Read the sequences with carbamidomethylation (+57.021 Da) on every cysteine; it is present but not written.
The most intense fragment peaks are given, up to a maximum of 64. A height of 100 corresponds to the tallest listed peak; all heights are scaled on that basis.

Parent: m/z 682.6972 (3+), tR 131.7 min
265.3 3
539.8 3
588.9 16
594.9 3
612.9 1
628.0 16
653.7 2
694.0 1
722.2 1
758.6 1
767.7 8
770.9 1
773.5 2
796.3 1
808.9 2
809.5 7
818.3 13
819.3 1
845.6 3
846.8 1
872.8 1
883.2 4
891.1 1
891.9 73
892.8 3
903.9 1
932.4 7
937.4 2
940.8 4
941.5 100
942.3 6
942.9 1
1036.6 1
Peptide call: DLIRSFLSKNPDFTFVF (confidence 99%)
PTMs: none
Formula: C98H144N22O26
Matched intensity: 76%
Protein match: Phosphoglucomutase (SPBC32F12.10, O74374)
Location: 196-212
Species: Schizosaccharomyces pombe
Measured neutral mass: 2045.070 Da
Fragment annotation: y2 at 265.3 | b7 at 845.6 | b13 2+ at 767.7 | b14 2+ at 818.3 | b15 2+ at 891.9 | b15 3+ at 594.9 | b16 2+ at 941.5 | b15-H2O 3+ at 588.9

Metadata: The analysed material came from Schizosaccharomyces pombe OY26. Protease for the digest: Asp-N. Peptides were fragmented with CID and the spectra were recorded on LTQ Orbitrap Elite. Fragments were measured at unit resolution, so match them within 0.5 m/z.